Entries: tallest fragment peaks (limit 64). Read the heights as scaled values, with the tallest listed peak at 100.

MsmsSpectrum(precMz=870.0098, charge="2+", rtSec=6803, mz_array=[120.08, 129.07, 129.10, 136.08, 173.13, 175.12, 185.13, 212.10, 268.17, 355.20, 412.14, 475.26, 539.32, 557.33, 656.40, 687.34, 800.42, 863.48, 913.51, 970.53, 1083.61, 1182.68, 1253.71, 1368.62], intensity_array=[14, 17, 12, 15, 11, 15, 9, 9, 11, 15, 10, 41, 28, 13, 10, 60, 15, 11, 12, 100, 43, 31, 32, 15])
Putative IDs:
* SLTALAVLGLLPDGATAR [99%]
Elemental formula: C77H135N21O24 | Mass error: +3.5 ppm | Bonds covered: 9 of 17 | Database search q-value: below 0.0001 | Residues the ladder does not order: S1-L5, P12-D13, G14-A17
Peak identities: y1 (175.12), y5 (475.26), y7 (687.34), y8 (800.42), y9 (913.51), y10 (970.53), y11 (1083.61), y12 (1182.68), y13 (1253.71), b6 (557.33), b7 (656.40), b4-18 (355.20), b6-18 (539.32), a2 (173.13), internal GA (129.07), internal AL (185.13)

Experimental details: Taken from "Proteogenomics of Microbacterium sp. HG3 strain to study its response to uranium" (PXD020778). Species: Microbacterium sp. Sample conditions: strain: HG3. Protease: trypsin. MS used: Q Exactive HF.